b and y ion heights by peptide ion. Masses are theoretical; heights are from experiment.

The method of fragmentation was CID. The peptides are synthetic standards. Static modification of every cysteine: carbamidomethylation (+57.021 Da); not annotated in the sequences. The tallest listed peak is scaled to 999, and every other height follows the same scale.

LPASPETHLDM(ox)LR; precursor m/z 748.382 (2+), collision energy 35
282.1812 33 b3
288.2030 11 y2
369.2133 122 b4
435.2384 144 y3
451.2317 44 y7++
531.2667 67 b10++
550.2654 111 y4
564.2793 466 y9++
595.3086 55 b6
607.7953 710 y10++
643.3139 344 y11++
661.3265 22 b12++
663.3494 122 y5
691.8403 999 y12++
696.3563 44 b7
800.4083 178 y6
833.4152 67 b8
901.4560 155 y7
946.4993 78 b9
1030.4987 55 y8
1061.5262 189 b10
1127.5514 721 y9
1208.5616 11 b11
1214.5834 200 y10
1285.6205 144 y11
1321.6456 33 b12

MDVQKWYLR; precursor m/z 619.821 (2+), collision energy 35
175.1190 16 y1
247.0747 190 b2
288.2030 79 y2
346.1431 159 b3
383.2239 48 y5++
447.2532 63 y6++
451.2664 349 y3
474.2017 159 b4
476.2233 48 b7++
496.7874 999 y7++
532.7653 79 b8++
554.3009 317 y8++
602.2966 682 b5
637.3456 936 y4
765.4406 634 y5
788.3760 174 b6
893.4992 285 y6
951.4393 79 b7
992.5676 63 y7
1064.5233 79 b8
1107.5946 63 y8

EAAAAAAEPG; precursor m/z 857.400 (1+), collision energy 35
414.1983 20 b5
485.2354 50 b6
556.2725 80 b7
657.3203 50 y8
685.3151 999 b8
782.3679 10 b9

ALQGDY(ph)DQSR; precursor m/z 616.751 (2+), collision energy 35
185.1284 20 b2
262.1510 70 y2
313.1870 100 b3
370.2085 20 b4
390.2096 60 y3
432.1502 20 y6++
485.2354 40 b5
505.2365 90 y4
524.6902 999 y8++
581.2322 70 y9++
728.2651 30 b6
748.2662 120 y5
843.2921 30 b7
863.2931 110 y6
920.3146 789 y7
971.3506 140 b8
1048.3732 10 y8
1058.3827 10 b9

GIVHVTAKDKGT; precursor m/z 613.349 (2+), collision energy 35
270.1812 20 b3
305.1819 70 y3
407.2401 150 b4
410.2322 10 y8++
420.2089 100 y4
461.2613 40 b9++
478.7616 450 y9++
506.3085 380 b5
525.3087 999 b10++
528.2958 250 y10++
548.3038 60 y5
553.8195 719 b11++
584.8379 30 y11++
607.3562 50 b6
619.3409 20 y6
678.3933 80 b7
720.3887 440 y7
806.4883 40 b8
819.4570 250 y8
921.5153 90 b9
956.5160 90 y9
1055.5844 10 y10

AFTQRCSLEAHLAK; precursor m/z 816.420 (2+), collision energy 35
331.2340 60 y3
468.2929 60 y4
539.3300 170 y5
547.2584 20 b9++
582.7770 50 b10++
604.3202 40 b5
651.3064 999 b11++
656.8431 20 y11++
668.3726 50 y6
707.8484 989 b12++
743.3670 919 b13++
764.3508 40 b6
780.9012 40 y13++
781.4567 50 y7
851.3829 30 b7
868.4887 20 y8
964.4669 100 b8
1028.5193 40 y9
1093.5095 450 b9
1164.5466 490 b10
1184.6205 20 y10
1301.6056 170 b11
1414.6896 60 b12

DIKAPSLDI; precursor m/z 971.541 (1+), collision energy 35
357.2133 40 b3
360.2129 20 y3
428.2504 350 b4
447.2449 10 y4
525.3031 30 b5
544.2977 999 y5
612.3351 140 b6
615.3348 629 y6
725.4192 340 b7
743.4298 370 y7
840.4462 400 b8
856.5139 639 y8

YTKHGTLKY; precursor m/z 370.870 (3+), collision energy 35
182.0812 185 y1
265.1183 185 b2
294.1505 37 b5++
310.1761 111 y2
344.6743 37 b6++
359.6978 296 y6++
423.2602 333 y3
465.2638 518 b8++
474.2691 999 y8++
524.3079 37 y4
581.3293 111 y5
718.3882 74 y6

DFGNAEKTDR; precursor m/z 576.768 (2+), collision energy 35
175.1190 80 y1
263.1026 70 b2
290.1459 20 y2
320.1241 30 b3
391.1936 110 y3
417.2092 40 y7++
434.1670 20 b4
445.7200 320 y8++
505.2041 40 b5
519.2885 999 y4
634.2467 30 b6
648.3311 150 y5
719.3682 150 y6
833.4112 40 y7
863.3893 50 b8
890.4326 100 y8
978.4163 90 b9

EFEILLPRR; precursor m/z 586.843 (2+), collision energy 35
175.1190 130 y1
271.1821 50 y4++
277.1183 100 b2
327.7241 50 y5++
331.2201 30 y2
384.2661 480 y6++
406.1609 130 b3
428.2728 380 y3
448.7874 130 y7++
499.7871 40 b8++
519.2449 120 b4
522.3217 999 y8++
541.3569 250 y4
632.3290 110 b5
654.4410 220 y5
745.4131 200 b6
767.5250 60 y6
842.4658 20 b7
896.5676 90 y7
998.5670 290 b8